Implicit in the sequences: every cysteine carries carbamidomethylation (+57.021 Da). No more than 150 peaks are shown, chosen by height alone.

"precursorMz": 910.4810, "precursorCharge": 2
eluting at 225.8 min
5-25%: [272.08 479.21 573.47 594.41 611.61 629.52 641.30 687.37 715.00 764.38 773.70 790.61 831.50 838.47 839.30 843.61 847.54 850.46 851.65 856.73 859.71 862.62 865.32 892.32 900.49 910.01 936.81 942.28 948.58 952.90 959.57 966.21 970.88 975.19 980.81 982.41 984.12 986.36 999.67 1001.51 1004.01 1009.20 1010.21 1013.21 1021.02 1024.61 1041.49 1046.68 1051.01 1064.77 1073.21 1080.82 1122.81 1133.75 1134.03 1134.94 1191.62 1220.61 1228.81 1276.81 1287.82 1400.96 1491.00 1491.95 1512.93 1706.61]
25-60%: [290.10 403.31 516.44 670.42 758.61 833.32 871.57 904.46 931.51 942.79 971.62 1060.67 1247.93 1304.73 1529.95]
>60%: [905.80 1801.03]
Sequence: AAGMELNYVLEILLDR
P(correct): 0.99
Chemical formula: C81H134N20O25S; Theoretical neutral mass: 1818.9550 Da; Precursor mass error: -4.1 ppm; Share of listed intensity explained: 32%; Bond coverage: 9 of 15; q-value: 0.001; From protein: Adenylate kinase (adk, A0A975BBR9); Location: 102-117; Organism: Desulfonema limicola; Order taken from the database: A1-L6, D15-R16
Matched peaks:
| m/z | ion |
|---|---|
| 290.10 | y2 |
| 403.31 | y3 |
| 516.44 | y4 |
| 629.52 | y5 |
| 758.61 | y6 |
| 871.57 | y7 |
| 1133.75 | y9 |
| 1247.93 | y10 |
| 573.47 | b6 |
| 687.37 | b7 |
| 850.46 | b8 |
| 1191.62 | b11 |
| 1304.73 | b12 |
| 272.08 | y2-H2O |
| 670.42 | b7-NH3 |
| 931.51 | b9-H2O |
| 1287.82 | b12-NH3 |
| 1512.93 | b14-H2O |
| 1276.81 | a12 |
| 851.65 | b8 13C |

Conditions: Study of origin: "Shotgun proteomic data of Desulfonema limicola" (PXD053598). Taxonomy: Desulfonema limicola str. Jadebusen. Protease for the digest: trypsin. The data come from Bruker Daltonics amaZon series. Expect fragment mass errors of up to 0.5 m/z.